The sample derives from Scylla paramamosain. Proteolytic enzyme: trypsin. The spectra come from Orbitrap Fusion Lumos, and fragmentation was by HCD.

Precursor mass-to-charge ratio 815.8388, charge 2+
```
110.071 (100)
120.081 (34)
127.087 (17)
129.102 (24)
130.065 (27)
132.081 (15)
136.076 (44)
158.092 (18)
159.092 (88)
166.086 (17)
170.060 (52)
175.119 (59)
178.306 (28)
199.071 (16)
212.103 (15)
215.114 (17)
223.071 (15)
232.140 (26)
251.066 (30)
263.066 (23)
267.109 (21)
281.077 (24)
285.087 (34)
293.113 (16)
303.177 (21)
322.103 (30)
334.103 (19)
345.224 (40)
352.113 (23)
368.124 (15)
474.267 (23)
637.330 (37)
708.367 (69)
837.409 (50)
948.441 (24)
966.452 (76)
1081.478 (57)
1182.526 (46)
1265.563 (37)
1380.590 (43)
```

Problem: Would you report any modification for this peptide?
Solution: Yes. What should be reported: oxidation on M3.

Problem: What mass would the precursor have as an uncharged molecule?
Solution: 1629.663 Da, from (m/z − 1.00728) × 2.

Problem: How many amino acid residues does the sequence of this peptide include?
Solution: The peptide is 13 residues long.

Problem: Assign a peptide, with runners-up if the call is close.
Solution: WDM(ox)TDEEAYELGR (prob. 99%)

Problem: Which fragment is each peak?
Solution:
mz,ion
159.09,immonium W
966.45,y8
708.37,y6
175.12,y1
1081.48,y9
837.41,y7
1182.53,y10
136.08,immonium Y
1380.59,y12-CH4SO
345.22,y3
637.33,y5
1265.56,y11-CH4SO
232.14,y2
948.44,y8-H2O
474.27,y4
158.09,y1-NH3
215.11,y2-NH3
293.11,int. YE

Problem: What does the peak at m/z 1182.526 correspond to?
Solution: The peak at m/z 1182.526 belongs to y10, i.e. the last 10 residues (TDEEAYELGR), charge 1+.

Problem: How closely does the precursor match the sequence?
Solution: Since the calculated m/z is 815.8381, the error works out to +0.8 ppm.

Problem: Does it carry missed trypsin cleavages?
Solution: No missed sites.

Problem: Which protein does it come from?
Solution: Proteasome subunit beta (O3P69_017244, A0AAW0TW87), residues 213 to 225.